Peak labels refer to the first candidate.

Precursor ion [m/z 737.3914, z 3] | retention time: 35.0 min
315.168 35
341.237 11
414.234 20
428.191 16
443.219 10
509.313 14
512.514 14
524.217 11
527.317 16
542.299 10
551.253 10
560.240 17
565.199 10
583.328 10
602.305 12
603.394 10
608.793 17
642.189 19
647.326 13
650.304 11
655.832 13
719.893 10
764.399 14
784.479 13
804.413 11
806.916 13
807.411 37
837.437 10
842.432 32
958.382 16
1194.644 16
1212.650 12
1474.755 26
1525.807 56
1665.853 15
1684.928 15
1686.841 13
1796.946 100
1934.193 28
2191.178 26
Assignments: y5 = 583.33, y11 = 1212.65, y14 +PTD = 1525.81, y15²⁺ +S = 806.92, y16²⁺ +A = 842.43, y17 +L = 1796.95, b3 +SVQ = 315.17, b4 +V = 414.23, b5 +L = 527.32, y11-H2O = 1194.64, y12-NH3²⁺ = 655.83, y16-H2O = 1665.85, b5-H2O = 509.31
Peptide call: SVQVLASPTDNMGTLLSAIHR - 90%
Modified residues: none | Elemental formula: C94H160N28O31S | Calculated monoisotopic mass: 2209.1525 Da | Matched intensity: 46% | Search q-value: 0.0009 | Observed mass: 2209.152 Da | Order not shown by the fragments: S1-Q3, P8-D10, N11-L16, S17-R21

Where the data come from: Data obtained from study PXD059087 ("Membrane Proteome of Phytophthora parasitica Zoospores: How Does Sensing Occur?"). The sample originates from Phytophthora nicotianae. Sample details: material: zoospore flagella membrane fraction; time: zoospore stage; medium: V8 liquid medium, then 2% water agar for 7 days, zoospores released in water; extract: membrane-enriched (Mem-PER), SDS-PAGE gel band in-gel tryptic digest. Proteins were digested with trypsin. Instrument | timsTOF Pro.